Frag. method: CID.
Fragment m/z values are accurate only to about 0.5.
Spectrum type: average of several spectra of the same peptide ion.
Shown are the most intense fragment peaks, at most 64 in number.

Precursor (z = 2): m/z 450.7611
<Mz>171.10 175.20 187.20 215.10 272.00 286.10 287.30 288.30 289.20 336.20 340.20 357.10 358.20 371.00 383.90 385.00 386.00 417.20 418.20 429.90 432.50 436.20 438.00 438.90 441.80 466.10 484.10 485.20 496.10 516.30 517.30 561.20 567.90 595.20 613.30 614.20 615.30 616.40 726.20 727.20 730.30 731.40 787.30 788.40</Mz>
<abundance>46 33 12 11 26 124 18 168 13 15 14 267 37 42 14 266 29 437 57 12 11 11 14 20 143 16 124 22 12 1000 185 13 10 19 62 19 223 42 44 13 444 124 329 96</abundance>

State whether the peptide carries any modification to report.
No modifications to list.

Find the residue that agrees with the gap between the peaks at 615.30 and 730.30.
Peak-to-peak difference 115.00; matches aspartate (D), residue mass 115.03.

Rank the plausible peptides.
IGDVVEIR
Match confidence: 99%

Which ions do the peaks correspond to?
171.10 is b2 | 175.20 is y1 | 286.10 is b3 | 288.30 is y2 | 385.00 is b4 | 386.00 is b4 M+1 | 417.20 is y3 | 418.20 is y3 M+1 | 441.80 is prec-H2O++ | 484.10 is b5 | 485.20 is b5 M+1 | 516.30 is y4 | 517.30 is y4 M+1 | 613.30 is b6 | 614.20 is b6 M+1 | 615.30 is y5 | 616.40 is y5 M+1 | 726.20 is b7 | 727.20 is b7 M+1 | 730.30 is y6 | 731.40 is y6 M+1 | 787.30 is y7 | 788.40 is y7 M+1

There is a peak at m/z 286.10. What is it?
The ion observed at m/z 286.10 is b3. It represents the first 3 residues (IGD), charge 1+.